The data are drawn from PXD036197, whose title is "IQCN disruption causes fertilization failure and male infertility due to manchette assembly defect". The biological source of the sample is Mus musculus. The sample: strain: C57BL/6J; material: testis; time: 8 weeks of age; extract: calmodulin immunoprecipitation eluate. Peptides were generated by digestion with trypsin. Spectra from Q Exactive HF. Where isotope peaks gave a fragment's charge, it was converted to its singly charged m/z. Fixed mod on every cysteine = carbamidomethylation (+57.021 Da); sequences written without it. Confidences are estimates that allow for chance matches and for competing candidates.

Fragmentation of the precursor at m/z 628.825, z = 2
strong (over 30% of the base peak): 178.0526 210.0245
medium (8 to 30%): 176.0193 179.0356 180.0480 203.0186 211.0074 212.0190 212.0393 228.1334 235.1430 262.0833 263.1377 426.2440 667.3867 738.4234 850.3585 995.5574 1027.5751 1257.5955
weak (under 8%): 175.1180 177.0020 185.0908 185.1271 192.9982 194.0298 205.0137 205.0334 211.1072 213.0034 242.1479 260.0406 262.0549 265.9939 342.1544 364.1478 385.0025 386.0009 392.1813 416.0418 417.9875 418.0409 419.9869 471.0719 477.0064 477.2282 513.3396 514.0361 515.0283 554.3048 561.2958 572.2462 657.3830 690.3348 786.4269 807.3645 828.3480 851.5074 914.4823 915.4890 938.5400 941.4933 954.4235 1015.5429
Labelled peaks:
175.1180	y1
426.2440	y4
554.3048	y5
667.3867	y6
738.4234	y7
851.5074	y8
938.5400	y9
995.5574	y10
262.0833	b2
572.2462	b6-H2O
Hits:
1. TCGSLALQPPGR - very high
Modified residues: only the fixed ones | Backbone bonds with an ion: 8 of 11 | Protein match: Importin-4 (Ipo4, Q8VI75) | Residues: 783-794 | Neutral mass: 1255.635 Da | Residues the ladder does not order: T1-C2, P9-G11